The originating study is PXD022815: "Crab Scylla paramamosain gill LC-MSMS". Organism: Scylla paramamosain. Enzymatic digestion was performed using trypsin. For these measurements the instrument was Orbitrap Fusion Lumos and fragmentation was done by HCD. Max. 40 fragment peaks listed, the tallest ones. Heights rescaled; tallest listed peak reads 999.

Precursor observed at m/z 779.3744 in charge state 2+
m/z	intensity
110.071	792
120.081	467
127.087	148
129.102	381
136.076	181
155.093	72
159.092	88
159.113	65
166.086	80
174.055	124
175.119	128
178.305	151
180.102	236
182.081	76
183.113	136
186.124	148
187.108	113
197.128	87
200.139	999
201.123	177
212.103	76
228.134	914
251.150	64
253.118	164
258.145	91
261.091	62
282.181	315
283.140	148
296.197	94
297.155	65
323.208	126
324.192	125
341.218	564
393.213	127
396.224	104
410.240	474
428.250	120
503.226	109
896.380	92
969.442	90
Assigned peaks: none
Peptide call: none found
Precursor neutral mass: 1556.734 Da